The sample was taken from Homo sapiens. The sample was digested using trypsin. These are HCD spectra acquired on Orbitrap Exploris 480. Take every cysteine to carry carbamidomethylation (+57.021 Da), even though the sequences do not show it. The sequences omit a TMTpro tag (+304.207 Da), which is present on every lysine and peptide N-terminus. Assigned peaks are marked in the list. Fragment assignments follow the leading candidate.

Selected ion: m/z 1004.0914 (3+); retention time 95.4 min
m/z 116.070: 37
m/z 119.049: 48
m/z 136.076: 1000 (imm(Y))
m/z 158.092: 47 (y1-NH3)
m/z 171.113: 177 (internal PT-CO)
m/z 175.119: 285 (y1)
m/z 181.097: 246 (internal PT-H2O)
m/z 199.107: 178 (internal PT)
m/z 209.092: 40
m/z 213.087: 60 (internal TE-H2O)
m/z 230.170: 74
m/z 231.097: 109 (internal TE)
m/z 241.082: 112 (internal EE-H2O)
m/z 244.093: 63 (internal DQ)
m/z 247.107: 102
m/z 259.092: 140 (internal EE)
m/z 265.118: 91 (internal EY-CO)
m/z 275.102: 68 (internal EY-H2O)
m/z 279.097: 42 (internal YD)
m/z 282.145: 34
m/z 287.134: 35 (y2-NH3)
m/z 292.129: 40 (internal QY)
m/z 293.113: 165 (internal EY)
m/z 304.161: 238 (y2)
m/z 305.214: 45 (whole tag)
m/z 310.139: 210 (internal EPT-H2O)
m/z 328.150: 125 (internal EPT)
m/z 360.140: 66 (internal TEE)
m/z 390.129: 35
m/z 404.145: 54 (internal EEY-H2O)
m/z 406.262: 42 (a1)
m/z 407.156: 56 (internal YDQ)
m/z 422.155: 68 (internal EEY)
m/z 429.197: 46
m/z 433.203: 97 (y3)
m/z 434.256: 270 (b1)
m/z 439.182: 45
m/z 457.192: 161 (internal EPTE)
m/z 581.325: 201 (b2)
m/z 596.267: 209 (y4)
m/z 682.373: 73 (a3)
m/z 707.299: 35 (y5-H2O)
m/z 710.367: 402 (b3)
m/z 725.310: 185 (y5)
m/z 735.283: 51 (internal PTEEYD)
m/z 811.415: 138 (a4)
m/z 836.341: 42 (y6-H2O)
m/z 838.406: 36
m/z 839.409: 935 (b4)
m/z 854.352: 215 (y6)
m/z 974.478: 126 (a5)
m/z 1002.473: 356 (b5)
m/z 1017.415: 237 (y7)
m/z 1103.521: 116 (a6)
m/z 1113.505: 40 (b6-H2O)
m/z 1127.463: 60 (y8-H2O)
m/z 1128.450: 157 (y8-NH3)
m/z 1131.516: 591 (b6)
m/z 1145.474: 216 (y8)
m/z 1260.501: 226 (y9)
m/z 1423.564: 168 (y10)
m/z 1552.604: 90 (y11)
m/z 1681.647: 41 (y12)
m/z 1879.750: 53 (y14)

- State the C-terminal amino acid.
  R = arginine.

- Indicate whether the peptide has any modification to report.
  No.

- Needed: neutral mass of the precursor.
  The neutral mass is 3009.252 Da, from (m/z − 1.00728) × 3.

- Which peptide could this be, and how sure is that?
  EFEEYEPTEEYDQYEEYEER - high, 99%

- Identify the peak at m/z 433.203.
  You are looking at y3 at m/z 433.203, which corresponds to the last 3 residues (EER), charge 1+.

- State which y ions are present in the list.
  y1, y2, y3, y4, y5, y6, y7, y8, y9, y10, y11, y12 and y14.

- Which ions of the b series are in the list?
  b1, b2, b3, b4, b5 and b6.